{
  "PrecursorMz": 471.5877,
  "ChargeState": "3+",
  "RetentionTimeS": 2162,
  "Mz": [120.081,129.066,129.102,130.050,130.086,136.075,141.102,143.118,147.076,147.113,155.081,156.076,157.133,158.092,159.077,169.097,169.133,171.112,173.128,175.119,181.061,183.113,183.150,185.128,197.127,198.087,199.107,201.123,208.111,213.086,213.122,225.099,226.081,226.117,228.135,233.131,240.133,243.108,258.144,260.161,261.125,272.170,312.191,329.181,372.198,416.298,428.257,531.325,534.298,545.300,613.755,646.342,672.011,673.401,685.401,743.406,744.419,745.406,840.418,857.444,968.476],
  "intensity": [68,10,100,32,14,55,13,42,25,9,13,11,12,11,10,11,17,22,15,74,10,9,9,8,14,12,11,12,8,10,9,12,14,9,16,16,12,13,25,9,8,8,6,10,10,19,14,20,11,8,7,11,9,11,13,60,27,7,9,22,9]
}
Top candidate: SGLAVQNPDDLKR
P(correct): 0.99
PTMs: none; Calculated mass: 1411.7419 Da; Bonds covered: 7 of 12; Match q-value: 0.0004; Residues the ladder does not order: S1-L3, V5-Q6, P8-D9, L11-K12
Peak assignments:
| m/z | ion |
|---|---|
| 175.119 | y1 |
| 743.406 | y6 |
| 258.144 | b3 |
| 857.444 | y7 |
| 531.325 | y4 |
| 416.298 | y3 |
| 240.133 | b3-H2O |
| 158.092 | y1-NH3 |
| 329.181 | b4 |
| 840.418 | y7-NH3 |
| 968.476 | y8-NH3 |

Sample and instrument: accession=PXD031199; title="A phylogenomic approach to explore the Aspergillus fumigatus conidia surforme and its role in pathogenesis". Trypsin shaving of 1e9 conidia for 5 min at 37 C, filtered, acidified, dried; nanoLC (C18, 90 min gradient) on Q Exactive HF, Top15 DDA, positive mode. Conditions of this sample: material: conidial surface peptides (trypsin shaving); medium: potato dextrose agar. Enzymatic digestion was performed using trypsin. The measurements were made on Q Exactive HF.